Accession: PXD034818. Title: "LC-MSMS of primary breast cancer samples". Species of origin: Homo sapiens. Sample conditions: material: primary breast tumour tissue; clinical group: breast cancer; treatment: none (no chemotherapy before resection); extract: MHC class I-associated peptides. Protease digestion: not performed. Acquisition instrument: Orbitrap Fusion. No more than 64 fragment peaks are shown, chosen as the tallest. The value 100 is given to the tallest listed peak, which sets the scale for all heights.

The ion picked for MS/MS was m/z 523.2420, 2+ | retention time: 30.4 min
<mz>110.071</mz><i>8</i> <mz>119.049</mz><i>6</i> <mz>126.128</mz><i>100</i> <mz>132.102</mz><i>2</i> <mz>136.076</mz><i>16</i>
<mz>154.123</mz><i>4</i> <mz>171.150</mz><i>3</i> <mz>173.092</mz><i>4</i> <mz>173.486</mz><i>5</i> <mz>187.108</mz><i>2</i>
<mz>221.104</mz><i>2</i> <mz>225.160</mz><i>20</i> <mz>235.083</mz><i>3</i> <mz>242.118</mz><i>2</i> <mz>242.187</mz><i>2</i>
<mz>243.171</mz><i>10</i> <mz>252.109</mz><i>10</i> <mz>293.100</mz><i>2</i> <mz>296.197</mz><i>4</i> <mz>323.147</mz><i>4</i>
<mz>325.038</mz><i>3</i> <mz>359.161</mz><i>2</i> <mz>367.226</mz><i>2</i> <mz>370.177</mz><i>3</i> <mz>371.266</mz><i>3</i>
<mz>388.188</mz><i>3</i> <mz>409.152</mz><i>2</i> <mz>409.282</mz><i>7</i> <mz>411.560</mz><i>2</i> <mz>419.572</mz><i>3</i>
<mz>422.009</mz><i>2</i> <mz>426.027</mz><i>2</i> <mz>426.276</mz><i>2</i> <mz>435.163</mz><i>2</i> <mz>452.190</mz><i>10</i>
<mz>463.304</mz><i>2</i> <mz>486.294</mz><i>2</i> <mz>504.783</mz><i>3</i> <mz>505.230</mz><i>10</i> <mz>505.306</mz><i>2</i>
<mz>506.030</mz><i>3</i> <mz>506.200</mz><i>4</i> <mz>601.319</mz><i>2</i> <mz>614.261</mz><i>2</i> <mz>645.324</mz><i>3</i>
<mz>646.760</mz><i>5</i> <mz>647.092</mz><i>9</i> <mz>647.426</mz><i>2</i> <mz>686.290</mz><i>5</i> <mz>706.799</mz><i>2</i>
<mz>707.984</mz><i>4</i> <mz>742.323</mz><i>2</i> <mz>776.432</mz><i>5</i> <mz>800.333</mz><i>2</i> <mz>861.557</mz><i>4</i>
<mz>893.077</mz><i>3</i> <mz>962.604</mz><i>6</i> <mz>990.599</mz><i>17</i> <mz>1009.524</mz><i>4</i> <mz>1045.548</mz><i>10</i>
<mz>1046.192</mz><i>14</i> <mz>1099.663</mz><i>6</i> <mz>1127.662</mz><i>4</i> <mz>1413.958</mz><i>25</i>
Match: NHAEAYNNL (firm, 99%)
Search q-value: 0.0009
Protein: Tetratricopeptide repeat protein 8 (TTC8, Q8TAM2)
Species: Homo sapiens
Peaks accounted for: 136.076 = Imm-Y, 252.109 = b2, 452.190 = b4, 110.071 = Imm-H, 686.290 = b6, 323.147 = b3, 506.200 = b5-NH3, 235.083 = b2-NH3, 435.163 = b4-NH3, 132.102 = y1, 800.333 = b7